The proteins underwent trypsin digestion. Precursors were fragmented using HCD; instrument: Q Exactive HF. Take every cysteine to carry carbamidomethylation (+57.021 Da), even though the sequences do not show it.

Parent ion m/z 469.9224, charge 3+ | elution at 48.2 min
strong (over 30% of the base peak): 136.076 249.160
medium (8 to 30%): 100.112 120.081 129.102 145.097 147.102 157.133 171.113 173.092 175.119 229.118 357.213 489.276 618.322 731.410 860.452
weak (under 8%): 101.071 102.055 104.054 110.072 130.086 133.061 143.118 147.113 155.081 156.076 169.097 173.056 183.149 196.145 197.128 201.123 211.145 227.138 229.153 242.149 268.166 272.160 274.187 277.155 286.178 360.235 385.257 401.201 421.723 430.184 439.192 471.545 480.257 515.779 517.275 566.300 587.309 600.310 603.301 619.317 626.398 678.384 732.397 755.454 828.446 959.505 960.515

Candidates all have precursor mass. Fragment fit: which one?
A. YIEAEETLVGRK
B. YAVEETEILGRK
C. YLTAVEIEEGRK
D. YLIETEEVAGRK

C = YLTAVEIEEGRK. How many b and y ions match? 4 for A, 2 for B, 11 for C and 4 for D.

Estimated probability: 99%
Fragment assignments: 147.113 = y1; 360.235 = y3; 489.276 = y4; 618.322 = y5; 731.410 = y6; 860.452 = y7; 959.505 = y8; 480.257 = y8^2+; 515.779 = y9^2+; 566.300 = y10^2+; 277.155 = b2; 129.102 = y1-H2O; 130.086 = y1-NH3; 600.310 = y5-H2O; 421.723 = y7-H2O^2+; 249.160 = a2; 143.118 = int AV-CO; 145.097 = int TA-CO; 155.081 = int TA-H2O; 171.113 = int AV; 173.092 = int TA; 201.123 = int VE-CO; 229.118 = int VE; 268.166 = int LTA-H2O; 272.160 = int TAV; 286.178 = int LTA; 401.201 = int TAVE; 102.055 = imm. E; 136.076 = imm. Y